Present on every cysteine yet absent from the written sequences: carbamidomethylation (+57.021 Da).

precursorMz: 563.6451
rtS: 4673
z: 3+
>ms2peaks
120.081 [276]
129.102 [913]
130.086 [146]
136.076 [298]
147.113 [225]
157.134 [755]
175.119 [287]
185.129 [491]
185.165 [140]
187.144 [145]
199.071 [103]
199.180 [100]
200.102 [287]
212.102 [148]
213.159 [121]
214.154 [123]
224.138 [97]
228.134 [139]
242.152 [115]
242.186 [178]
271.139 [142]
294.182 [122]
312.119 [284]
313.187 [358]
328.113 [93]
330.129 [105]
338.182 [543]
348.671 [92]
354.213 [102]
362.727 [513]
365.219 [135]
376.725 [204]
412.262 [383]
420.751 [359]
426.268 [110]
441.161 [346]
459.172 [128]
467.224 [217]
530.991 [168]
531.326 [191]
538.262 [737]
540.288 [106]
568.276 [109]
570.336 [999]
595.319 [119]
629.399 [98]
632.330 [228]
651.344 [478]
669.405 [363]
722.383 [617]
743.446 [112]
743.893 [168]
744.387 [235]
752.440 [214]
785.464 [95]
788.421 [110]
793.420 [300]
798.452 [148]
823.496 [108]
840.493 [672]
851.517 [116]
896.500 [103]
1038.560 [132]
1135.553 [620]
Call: LAQLKPNMAAIAEYR [0.99]
Chemical formula: C75H125N21O21S
Explained intensity: 46%
From protein: Structural maintenance of chromosomes protein (NEMVEDRAFT_v1g106520, A7S6N1)
Protein's organism: Nematostella vectensis
Neutral mass: 1687.913 Da
Matched peaks: Y immonium 136.076 | a2 157.134 | y1 175.119 | b2 185.129 | AQ internal 200.102 | PN internal 212.102 | QL-CO internal 214.154 | QL internal 242.152 | LK internal 242.186 | b3 313.187 | y2 338.182 | b4 426.268 | y3 467.224 | y4 538.262 | y10^2+ 568.276 | y11^2+ 632.330 | y5 651.344 | y6 722.383 | y13-H2O^2+ 743.893 | y13-NH3^2+ 744.387 | y14^2+ 788.421 | y7 793.420 | b8 896.500 | y10 1135.553

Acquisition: Species of origin: Nematostella vectensis. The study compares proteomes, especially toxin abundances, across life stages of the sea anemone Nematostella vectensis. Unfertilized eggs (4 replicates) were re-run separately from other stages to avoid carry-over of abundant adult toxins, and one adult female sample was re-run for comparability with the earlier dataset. Digestion: trypsin. The instrument in this experiment was Q Exactive; ions were fragmented by HCD.